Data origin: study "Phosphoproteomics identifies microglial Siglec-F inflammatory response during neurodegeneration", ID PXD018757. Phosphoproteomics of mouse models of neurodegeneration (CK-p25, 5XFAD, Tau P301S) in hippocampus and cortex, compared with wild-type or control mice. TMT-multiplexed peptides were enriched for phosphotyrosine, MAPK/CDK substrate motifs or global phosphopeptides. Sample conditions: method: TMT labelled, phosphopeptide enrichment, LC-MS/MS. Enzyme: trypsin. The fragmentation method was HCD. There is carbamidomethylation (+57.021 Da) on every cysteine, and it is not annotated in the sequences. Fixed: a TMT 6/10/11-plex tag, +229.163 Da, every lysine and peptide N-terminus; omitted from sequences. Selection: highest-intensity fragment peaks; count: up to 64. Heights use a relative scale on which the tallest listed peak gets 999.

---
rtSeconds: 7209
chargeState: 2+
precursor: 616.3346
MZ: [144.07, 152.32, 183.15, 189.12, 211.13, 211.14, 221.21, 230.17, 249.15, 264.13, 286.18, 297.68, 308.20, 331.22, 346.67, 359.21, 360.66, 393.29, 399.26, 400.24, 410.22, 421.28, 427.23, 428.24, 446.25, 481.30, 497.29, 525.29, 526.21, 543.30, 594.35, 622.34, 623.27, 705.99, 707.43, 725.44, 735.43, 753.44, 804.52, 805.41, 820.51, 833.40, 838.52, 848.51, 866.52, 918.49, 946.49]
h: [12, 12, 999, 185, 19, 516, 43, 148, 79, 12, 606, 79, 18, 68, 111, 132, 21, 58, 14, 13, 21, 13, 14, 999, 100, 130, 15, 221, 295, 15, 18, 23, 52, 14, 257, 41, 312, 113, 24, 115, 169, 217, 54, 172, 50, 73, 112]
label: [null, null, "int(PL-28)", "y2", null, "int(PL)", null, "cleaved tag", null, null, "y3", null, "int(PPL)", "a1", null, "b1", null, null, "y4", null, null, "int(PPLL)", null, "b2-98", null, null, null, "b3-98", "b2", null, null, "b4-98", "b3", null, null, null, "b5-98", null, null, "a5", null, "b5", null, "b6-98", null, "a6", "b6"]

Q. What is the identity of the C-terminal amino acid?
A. Glycine, G.

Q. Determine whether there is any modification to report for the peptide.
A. Yes. Modification(s): phosphorylation on S2.

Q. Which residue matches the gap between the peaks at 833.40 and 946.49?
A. gap=113.09; residue=leucine or isoleucine (L/I); residue mass=113.08

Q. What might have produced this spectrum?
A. ES[Phospho]PPLLPLG, very strong

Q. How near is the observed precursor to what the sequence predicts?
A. Computed m/z 616.3305, giving +6.7 ppm error.

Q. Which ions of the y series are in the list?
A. y2, y3 and y4.

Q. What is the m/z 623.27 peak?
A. Assignment for m/z 623.27: b3, i.e. the first 3 residues (ESP), charge 1+.

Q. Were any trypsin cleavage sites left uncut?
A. Count: 0.